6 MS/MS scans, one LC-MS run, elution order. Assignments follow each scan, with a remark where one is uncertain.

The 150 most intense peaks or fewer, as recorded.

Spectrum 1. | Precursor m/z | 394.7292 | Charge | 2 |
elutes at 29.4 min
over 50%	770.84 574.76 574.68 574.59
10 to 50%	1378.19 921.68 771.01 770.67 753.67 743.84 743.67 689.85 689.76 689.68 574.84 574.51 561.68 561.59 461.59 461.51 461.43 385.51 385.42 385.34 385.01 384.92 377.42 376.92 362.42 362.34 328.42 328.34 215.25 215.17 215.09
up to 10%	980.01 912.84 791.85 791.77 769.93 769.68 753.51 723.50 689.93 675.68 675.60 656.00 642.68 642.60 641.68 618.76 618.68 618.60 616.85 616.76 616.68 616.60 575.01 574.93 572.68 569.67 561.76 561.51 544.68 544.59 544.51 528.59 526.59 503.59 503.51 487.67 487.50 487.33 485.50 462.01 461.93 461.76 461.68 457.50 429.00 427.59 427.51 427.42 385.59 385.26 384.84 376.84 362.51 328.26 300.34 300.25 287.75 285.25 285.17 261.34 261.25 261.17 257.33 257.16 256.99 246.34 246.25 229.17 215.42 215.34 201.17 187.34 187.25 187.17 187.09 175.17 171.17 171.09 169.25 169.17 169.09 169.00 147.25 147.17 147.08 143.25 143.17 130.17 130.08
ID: VDIVTNK
Conf.: 75%
Peak assignments:
147.25: y1
261.25: y2
362.42: y3
461.51: y4
574.68: y5
689.76: y6
215.17: b2
328.34: b3
427.51: b4
528.59: b5
642.60: b6
187.25: a2
300.34: a3
385.42: prec-H2O(2+)

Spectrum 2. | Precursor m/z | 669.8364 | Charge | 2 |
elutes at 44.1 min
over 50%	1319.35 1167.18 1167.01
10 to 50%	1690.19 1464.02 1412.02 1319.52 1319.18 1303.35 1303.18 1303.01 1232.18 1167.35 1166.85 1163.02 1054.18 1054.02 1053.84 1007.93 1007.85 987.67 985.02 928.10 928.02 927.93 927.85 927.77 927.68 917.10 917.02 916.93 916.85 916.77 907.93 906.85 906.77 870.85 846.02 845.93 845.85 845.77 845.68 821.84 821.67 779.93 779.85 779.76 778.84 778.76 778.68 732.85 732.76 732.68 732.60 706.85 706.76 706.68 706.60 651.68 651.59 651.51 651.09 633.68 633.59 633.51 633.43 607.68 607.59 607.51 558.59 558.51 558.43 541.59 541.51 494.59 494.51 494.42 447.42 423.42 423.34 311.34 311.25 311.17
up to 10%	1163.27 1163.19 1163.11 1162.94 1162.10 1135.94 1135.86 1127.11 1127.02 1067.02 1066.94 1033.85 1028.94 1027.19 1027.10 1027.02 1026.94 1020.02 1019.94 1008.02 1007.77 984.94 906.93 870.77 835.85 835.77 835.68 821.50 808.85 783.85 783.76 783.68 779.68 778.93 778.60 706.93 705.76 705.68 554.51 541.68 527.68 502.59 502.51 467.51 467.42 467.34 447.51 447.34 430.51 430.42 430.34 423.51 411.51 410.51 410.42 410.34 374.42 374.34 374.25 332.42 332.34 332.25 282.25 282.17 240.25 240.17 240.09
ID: GDIHALVGEN(+0.98)GAGK
Conf.: 65%
Peak assignments:
332.42: y4
447.51: y5
633.59: y7
732.68: y8
845.85: y9
916.93: y10
1054.02: y11
527.68: y11(2+)
1167.01: y12
423.51: b4
494.51: b5
607.59: b6
706.68: b7
1007.85: b10
1135.94: b12
430.51: y5-NH3
558.59: y6-H2O

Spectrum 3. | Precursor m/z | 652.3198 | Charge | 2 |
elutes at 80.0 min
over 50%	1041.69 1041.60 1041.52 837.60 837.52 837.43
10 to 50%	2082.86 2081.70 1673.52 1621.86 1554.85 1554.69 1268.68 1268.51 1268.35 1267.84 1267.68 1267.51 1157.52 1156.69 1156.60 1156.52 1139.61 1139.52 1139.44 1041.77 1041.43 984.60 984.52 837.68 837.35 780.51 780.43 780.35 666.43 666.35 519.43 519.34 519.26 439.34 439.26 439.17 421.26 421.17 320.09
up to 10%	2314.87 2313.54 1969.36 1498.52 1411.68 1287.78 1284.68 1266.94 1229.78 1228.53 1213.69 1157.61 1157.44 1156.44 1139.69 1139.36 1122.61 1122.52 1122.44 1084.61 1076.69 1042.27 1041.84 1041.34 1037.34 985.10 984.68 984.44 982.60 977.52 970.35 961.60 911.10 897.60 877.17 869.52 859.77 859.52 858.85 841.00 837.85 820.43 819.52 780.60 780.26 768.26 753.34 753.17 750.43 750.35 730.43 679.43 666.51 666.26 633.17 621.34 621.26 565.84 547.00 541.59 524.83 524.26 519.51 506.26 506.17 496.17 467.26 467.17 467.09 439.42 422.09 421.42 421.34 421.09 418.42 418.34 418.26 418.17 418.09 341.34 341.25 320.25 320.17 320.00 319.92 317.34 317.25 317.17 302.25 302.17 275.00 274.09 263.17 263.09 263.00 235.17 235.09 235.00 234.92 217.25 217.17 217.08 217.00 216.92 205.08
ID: FDGFGNFTTGIK
Conf.: 99%
Peak assignments:
317.17: y3
418.26: y4
519.34: y5
666.43: y6
780.43: y7
837.52: y8
984.52: y9
1041.52: y10
1156.69: y11
263.09: b2
320.09: b3
467.17: b4
524.26: b5
819.52: y8-H2O
302.17: b3-H2O
506.26: b5-H2O
621.26: b6-NH3
768.26: b7-NH3
869.52: b8-NH3
235.09: a2
439.26: a4
496.17: a5
1139.44: b11-H2O or y11-NH3

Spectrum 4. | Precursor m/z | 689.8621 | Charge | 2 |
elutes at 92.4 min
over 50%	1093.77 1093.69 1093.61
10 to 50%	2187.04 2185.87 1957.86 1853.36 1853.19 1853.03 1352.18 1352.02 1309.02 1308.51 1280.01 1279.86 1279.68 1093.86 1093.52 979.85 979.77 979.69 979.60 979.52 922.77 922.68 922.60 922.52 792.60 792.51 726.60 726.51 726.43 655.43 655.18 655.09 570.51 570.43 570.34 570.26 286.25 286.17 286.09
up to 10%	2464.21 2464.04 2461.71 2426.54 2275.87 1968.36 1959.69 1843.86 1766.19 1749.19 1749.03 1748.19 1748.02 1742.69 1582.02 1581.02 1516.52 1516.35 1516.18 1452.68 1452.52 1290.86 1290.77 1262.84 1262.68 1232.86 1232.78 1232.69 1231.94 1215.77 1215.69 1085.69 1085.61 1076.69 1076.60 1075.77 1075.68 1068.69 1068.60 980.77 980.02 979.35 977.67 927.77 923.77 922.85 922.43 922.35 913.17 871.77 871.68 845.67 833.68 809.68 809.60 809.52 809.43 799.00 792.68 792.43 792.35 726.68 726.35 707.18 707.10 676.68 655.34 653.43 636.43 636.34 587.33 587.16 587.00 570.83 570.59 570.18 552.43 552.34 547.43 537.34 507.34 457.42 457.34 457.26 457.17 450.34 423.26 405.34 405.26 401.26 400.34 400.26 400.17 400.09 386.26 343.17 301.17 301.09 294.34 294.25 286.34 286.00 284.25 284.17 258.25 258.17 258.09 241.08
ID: VWNGPVGVFEFK
Conf.: 90%
Peak assignments:
294.25: y2
423.26: y3
570.34: y4
726.51: y6
922.68: y8
979.69: y9
1093.69: y10
547.43: y10(2+)
1279.86: y11
286.17: b2
400.26: b3
457.26: b4
653.43: b6
809.60: b8
1085.69: b10
1232.78: b11
405.34: y3-H2O
552.43: y4-H2O
1075.77: y10-H2O
1076.69: y10-NH3
1262.68: y11-NH3
537.34: b5-NH3
636.43: b6-NH3
792.51: b8-NH3
1068.69: b10-NH3
1215.69: b11-NH3
258.17: a2

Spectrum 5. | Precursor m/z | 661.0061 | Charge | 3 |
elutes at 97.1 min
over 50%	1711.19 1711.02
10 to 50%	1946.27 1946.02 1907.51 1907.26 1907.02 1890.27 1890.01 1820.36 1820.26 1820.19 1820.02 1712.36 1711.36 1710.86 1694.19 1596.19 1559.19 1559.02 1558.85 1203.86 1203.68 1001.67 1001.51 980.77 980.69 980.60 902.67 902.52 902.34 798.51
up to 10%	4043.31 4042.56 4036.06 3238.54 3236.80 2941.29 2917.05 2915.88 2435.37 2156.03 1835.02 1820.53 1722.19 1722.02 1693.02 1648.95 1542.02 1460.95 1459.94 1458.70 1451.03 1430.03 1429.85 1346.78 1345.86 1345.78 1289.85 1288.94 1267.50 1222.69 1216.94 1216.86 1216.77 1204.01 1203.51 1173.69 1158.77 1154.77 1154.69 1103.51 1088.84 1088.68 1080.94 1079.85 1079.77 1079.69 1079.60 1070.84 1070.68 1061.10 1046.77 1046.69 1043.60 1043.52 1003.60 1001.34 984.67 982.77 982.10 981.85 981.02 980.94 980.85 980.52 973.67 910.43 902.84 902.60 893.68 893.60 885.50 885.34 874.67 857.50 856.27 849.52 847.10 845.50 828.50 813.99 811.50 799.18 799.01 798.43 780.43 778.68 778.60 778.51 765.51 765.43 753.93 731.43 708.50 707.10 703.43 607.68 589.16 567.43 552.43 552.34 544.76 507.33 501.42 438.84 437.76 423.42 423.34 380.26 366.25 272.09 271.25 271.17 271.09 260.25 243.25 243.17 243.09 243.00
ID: (+57.02)-NVDHIEHVSDLLEYLK
Conf.: 35%
Peak assignments:
423.42: y3
552.34: y4
778.68: y6
893.68: y7
980.69: y8
1079.69: y9
1216.94: y10
1345.86: y11
1596.19: y13
798.51: y13(2+)
1711.19: y14
856.27: y14(2+)
271.17: b2
765.51: b6
902.52: b7
1001.51: b8
501.42: b8(2+)
1088.84: b9
1203.68: b10
1430.03: b12
1559.02: b13
1722.19: b14
1835.02: b15
1693.02: y14-H2O
847.10: y14-H2O(2+)
885.50: b7-NH3
984.67: b8-NH3
1070.68: b9-H2O
1542.02: b13-NH3
1346.78: y11+i

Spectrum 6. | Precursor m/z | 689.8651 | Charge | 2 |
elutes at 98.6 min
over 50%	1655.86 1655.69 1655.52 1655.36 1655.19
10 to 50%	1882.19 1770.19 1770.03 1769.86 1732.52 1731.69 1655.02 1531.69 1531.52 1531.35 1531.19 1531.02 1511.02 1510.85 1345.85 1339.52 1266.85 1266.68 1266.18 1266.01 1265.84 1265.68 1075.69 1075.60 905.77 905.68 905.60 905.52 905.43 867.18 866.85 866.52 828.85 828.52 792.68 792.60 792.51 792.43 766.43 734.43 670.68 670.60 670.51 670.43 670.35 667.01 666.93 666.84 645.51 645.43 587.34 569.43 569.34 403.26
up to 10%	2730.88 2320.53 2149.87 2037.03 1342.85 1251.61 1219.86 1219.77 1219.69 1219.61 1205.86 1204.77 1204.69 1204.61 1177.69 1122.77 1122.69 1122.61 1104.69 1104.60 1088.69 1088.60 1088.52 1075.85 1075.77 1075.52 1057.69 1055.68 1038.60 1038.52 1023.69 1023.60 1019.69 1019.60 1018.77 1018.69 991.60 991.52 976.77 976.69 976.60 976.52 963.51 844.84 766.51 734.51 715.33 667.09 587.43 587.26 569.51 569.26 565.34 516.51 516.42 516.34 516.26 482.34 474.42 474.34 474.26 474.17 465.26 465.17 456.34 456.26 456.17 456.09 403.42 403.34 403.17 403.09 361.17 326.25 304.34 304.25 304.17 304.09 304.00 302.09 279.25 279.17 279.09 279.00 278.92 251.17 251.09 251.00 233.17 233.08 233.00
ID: GTDSLIFEIVER
Conf.: 90%
Peak assignments:
304.17: y2
403.26: y3
516.34: y4
645.43: y5
792.51: y6
905.60: y7
1018.77: y8
361.17: b4
474.26: b5
587.34: b6
734.43: b7
976.60: b9
1075.60: b10
1204.69: b11
1088.69: y9-NH3
456.26: b5-H2O
569.34: b6-H2O
1057.69: b10-H2O

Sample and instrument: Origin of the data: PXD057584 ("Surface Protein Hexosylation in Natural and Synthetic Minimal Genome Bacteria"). The study covers Mycoplasmoides genitalium G37 and Mycoplasma mycoides subsp. capri str. GM12. Protease for the digest: trypsin. The peptides were measured on LTQ Orbitrap Velos Pro. Fragment masses are of low resolution, good to about 0.5 m/z.